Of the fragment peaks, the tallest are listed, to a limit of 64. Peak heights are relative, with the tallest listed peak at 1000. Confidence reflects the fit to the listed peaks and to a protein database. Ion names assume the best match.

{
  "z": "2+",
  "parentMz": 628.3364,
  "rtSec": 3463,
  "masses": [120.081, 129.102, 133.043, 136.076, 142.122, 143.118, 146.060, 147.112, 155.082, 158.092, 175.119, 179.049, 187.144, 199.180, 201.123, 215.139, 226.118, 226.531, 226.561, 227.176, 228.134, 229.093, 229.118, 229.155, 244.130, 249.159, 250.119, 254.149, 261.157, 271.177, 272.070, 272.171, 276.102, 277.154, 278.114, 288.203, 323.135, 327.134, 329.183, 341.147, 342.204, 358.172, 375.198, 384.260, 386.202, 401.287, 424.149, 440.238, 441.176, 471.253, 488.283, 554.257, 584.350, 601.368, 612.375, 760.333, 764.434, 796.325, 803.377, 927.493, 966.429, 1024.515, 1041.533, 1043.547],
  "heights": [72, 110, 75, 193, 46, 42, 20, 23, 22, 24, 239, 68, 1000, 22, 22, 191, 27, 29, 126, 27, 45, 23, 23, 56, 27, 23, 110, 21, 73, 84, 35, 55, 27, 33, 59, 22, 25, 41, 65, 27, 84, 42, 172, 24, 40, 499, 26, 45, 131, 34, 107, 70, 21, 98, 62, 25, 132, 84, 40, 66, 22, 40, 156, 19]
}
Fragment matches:
147.112  y1 +K
261.157  y2 +N
375.198  y3 +N
488.283  y4 +I
601.368  y5 +L
764.434  y6 +Y
927.493  y7 +Y
1041.533  y8 +N
215.139  b2 +TI
329.183  b3 +N
129.102  y1-H2O
244.130  y2-NH3
358.172  y3-NH3
471.253  y4-NH3
584.350  y5-NH3
1024.515  y8-NH3
187.144  a2
199.180  int. LI-CO
227.176  int. LI
228.134  int. IN
229.093  int. NN
249.159  int. YL-CO
250.119  int. NY-CO
277.154  int. YL
278.114  int. NY
327.134  int. YY
441.176  int. NYY
136.076  immonium Y
Proposed sequence: TINYYLINNK
Assignment confidence: 0.99
Alternatives: none found
Elemental formula: C58H90N14O17
Precursor mass error: -2.1 ppm
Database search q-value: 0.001
Taxon: Fervidobacterium changbaicum
Neutral mass: 1254.658 Da
Order not fixed by the main ion series: T1-I2

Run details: The sample originates from Fervidobacterium changbaicum. Recorded for this sample: strain: CBS-1; genome: CP026721. Digestion was done with trypsin. Acquired on Orbitrap Exploris 480.